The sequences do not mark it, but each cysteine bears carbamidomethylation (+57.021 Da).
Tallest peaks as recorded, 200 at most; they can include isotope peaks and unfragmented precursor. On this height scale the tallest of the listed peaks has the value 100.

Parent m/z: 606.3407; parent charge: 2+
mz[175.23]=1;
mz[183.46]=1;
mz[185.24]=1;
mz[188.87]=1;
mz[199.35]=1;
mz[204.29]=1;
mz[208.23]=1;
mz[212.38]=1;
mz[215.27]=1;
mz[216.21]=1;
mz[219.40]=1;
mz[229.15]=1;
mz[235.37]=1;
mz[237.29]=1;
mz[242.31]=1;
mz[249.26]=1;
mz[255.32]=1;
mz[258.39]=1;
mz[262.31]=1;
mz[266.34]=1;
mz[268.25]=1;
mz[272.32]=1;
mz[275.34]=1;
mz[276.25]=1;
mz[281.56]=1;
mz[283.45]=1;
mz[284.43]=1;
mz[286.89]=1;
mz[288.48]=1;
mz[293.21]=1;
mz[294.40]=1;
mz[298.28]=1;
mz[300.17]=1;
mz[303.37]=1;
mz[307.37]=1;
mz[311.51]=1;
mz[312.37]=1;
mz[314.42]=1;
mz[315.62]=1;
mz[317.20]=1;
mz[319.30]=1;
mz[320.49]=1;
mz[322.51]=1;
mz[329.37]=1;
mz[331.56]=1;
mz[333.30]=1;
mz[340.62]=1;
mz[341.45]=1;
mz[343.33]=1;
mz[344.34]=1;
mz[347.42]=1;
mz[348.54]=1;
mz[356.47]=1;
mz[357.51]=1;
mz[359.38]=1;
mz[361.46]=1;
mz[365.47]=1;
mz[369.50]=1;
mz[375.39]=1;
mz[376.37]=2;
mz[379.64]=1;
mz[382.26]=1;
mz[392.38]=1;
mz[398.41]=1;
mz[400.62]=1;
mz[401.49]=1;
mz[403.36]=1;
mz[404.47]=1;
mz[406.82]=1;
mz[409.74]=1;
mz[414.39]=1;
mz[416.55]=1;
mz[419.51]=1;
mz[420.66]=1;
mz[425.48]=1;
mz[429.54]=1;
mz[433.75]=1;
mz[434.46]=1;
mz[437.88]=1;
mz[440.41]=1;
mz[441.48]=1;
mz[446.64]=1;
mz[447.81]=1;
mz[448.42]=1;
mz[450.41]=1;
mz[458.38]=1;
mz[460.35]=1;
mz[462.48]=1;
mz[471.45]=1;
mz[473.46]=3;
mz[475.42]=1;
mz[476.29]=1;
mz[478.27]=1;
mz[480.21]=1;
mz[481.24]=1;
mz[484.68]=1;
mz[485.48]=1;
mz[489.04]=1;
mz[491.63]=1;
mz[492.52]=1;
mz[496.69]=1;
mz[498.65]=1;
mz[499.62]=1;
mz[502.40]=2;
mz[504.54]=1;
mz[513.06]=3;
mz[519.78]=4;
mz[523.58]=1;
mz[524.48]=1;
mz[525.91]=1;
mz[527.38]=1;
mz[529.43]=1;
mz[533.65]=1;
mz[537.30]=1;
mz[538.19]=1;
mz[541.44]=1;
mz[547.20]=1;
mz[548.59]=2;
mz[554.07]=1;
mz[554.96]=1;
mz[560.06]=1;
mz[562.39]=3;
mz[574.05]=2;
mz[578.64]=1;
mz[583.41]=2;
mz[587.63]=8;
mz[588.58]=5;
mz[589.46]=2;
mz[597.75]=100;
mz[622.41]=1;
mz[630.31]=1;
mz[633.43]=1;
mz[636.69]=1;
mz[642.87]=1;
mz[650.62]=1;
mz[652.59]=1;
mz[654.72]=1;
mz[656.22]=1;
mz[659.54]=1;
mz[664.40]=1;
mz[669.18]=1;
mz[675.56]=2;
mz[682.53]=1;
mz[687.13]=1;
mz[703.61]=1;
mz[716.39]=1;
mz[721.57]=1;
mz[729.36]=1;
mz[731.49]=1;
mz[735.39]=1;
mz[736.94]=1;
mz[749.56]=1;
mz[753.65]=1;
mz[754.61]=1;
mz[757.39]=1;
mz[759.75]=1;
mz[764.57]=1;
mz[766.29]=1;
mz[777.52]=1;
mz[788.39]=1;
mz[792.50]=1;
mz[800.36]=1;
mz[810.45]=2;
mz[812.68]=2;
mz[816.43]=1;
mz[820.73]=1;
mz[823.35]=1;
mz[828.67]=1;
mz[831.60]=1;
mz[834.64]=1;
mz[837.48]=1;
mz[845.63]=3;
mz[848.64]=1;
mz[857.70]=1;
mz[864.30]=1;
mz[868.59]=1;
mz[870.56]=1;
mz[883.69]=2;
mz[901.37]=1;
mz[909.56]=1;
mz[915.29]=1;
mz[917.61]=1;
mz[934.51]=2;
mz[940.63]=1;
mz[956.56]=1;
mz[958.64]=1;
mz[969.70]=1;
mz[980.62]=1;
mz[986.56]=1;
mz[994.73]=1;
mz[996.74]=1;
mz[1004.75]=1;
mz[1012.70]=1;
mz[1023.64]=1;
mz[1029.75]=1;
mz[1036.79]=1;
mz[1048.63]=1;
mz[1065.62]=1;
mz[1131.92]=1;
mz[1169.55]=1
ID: QSLAHLSQSLK, 99%
Modifications: none
Molecular formula: C52H90N16O17
Precursor mass error: -0.1 ppm
Bond coverage: 3 of 10
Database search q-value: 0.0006
Observed mass: 1210.667 Da
Ions assigned: {"562.39": "y5", "597.75": "precursor-H2O++", "675.56": "y6", "812.68": "y7", "934.51": "b9-H2O"}

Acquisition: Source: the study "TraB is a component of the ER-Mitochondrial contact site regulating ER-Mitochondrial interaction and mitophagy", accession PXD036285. Species sampled: Arabidopsis thaliana. Sample details: material: cell suspension culture; strain: PSB-D. The protease here was trypsin. Acquisition instrument: LTQ Orbitrap Velos. Fragments were measured at unit resolution, so match them within 0.5 m/z.